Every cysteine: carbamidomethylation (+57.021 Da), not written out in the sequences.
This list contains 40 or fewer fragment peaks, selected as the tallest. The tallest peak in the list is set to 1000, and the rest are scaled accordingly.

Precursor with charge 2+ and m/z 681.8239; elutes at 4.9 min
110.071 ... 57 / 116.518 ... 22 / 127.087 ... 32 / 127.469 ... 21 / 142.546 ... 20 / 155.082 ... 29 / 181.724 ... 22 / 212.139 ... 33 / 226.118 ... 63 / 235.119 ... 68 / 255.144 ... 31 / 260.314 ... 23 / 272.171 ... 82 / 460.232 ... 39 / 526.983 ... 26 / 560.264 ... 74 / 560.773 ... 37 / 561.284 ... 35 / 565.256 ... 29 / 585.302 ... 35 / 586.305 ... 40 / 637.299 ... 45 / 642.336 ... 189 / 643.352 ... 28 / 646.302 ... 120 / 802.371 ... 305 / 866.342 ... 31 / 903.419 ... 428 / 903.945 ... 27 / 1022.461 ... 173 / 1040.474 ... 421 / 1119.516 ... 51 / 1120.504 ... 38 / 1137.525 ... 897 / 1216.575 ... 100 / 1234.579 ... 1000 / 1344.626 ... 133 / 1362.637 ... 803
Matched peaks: {"imm(H)": 110.071, "int(GP-CO)": 127.087, "int(GP)": 155.082, "b3": 226.118, "int(PH)": 235.119, "y2-NH3": 255.144, "y2": 272.171, "b5": 460.232, "y9-H2O++": 560.264, "b6": 561.284, "y11-H2O++": 637.299, "y5": 642.336, "y11++": 646.302, "y6": 802.371, "y7": 903.419, "y8-H2O": 1022.461, "y8": 1040.474, "y9-H2O": 1119.516, "y9-NH3": 1120.504, "y9": 1137.525, "y10-H2O": 1216.575, "y10": 1234.579, "prec": 1362.637}
Proposed peptide: AGPPHTCPLCPR (confidence 0.99)
Precursor mass error: -0.0 ppm; Cleavages seen: 8 of 11; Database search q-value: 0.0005; Precursor neutral mass: 1361.633 Da; Order not shown by the fragments: P8-C10, P11-R12

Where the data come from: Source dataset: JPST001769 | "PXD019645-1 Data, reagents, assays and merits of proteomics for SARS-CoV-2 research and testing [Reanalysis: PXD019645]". The sample was digested using trypsin. The mass spectrometer was Orbitrap Fusion Lumos.